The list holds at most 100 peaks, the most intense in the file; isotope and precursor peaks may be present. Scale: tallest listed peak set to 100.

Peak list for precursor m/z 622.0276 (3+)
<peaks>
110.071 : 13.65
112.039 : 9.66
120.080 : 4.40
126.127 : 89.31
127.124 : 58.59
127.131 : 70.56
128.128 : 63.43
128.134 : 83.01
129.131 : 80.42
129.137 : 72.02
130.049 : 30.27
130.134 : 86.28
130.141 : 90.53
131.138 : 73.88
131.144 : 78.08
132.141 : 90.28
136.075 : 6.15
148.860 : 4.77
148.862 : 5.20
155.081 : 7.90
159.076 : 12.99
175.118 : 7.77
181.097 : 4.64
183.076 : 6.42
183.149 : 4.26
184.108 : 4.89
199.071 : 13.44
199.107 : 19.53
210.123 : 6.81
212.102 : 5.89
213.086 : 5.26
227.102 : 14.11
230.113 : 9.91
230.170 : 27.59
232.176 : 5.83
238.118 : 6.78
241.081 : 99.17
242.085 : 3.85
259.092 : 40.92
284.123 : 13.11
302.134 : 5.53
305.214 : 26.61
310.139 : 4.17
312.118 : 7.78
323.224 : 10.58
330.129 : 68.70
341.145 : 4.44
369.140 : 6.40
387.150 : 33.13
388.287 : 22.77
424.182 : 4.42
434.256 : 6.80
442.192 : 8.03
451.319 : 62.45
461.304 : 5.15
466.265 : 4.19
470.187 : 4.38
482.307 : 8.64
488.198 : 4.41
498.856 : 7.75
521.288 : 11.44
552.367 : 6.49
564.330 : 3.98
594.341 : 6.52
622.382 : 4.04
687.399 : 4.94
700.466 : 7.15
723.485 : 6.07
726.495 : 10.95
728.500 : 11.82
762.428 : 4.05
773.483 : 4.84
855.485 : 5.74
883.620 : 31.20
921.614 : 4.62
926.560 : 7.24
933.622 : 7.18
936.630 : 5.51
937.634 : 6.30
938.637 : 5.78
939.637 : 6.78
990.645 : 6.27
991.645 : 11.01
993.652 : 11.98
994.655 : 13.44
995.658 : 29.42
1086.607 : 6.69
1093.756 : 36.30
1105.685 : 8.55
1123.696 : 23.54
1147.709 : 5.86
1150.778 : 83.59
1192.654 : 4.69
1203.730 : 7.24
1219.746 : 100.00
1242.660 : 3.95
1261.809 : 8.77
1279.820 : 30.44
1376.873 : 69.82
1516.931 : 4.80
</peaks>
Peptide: (+42.01)-SEAGTPEGPIK(+304.21)K(+304.21)
Certainty: 99%
Modified residues: acetylation on the N-terminus, a TMTpro tag on K11 and a TMTpro tag on K12; Formula: C70[13C]14H140N16[15N]4O26; Theoretical neutral mass: 1863.0599 Da; Intensity explained: 74%; Protein's organism: Mus musculus; Precursor neutral mass: 1863.061 Da
Explained peaks:
126.127 → reporter
127.124 → reporter
127.131 → reporter
128.128 → reporter
128.134 → reporter
129.131 → reporter
129.137 → reporter
130.134 → reporter
130.141 → reporter
131.138 → reporter
131.144 → reporter
132.141 → reporter
155.081 → GP internal
159.076 → GT internal
181.097 → TP-H2O internal
199.107 → TP internal
212.102 → AGT-H2O internal
227.102 → PE internal
230.113 → AGT internal
241.081 → b2-H2O
242.085 → b2-H2O M+1
259.092 → b2
284.123 → PEG internal
302.134 → a3
305.214 → whole tag
312.118 → b3-H2O
330.129 → b3
369.140 → b4-H2O
387.150 → b4
451.319 → y1
470.187 → b5-H2O
488.198 → b5
498.856 → y3^2
700.466 → GPIK(+304.21) internal
883.620 → y2
926.560 → PEGPIK(+304.21) internal
1093.756 → y4
1150.778 → y5
1261.809 → y6-H2O
1279.820 → y6
1376.873 → y7
1516.931 → y9-H2O

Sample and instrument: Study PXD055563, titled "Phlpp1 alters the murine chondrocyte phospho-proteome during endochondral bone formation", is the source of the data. Origin (species): Mus musculus. Sample details: material: chondrocytes; extract: total protein (unenriched); fraction: 11. The digesting enzyme was trypsin. Instrument of acquisition: Orbitrap Fusion Lumos.